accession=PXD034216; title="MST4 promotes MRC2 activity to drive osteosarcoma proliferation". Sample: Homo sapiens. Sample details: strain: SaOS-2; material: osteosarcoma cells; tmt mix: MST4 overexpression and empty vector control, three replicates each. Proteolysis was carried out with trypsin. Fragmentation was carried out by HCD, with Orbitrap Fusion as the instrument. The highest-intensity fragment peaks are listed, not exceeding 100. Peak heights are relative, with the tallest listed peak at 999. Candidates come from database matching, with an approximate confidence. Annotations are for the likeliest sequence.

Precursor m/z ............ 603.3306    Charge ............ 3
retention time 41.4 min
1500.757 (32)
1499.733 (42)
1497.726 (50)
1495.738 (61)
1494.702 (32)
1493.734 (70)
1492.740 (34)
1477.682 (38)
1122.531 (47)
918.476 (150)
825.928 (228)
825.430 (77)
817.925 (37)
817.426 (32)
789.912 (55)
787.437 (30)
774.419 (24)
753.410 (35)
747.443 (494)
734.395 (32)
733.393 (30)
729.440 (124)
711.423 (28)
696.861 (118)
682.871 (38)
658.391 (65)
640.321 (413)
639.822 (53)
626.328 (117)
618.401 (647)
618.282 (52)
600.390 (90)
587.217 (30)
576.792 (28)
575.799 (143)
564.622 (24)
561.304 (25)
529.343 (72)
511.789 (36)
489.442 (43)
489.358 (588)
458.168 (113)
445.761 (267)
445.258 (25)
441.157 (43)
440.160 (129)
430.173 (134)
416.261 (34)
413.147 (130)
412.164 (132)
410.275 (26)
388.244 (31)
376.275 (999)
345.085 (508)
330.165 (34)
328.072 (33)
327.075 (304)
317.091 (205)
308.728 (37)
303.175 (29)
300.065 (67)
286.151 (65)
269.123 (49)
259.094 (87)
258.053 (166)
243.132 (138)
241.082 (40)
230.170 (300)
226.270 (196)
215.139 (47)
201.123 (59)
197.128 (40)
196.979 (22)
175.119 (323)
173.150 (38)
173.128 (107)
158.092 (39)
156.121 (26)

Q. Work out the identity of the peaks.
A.
- y1-NH3, 158.092
- y1, 175.119
- intact tag, 230.170
- y2-NH3, 286.151
- y2, 303.175
- b3 2+, 388.244
- y3, 416.261
- b4 2+, 445.761
- y4, 529.343
- b6 2+, 575.799
- b7 2+, 640.321
- y5, 658.391
- b8 2+, 696.861
- b9 2+, 753.410
- y6, 787.437
- b10 2+, 817.426
- b10 2+ isotope, 817.925
- y7, 918.476

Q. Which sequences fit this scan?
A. (+229.16)-GK(+229.16)MDMEEIIQR
Assignment confidence: very strong, 99%
Lower-ranked matches: none

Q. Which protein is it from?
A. Polyadenylate-binding protein-interacting protein 1 (PAIP1, Q9H074), residues 338 to 348.

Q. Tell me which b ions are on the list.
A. b3, b4, b6, b7, b8, b9 and b10.

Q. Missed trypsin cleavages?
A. 1, on the C-terminal side of K2.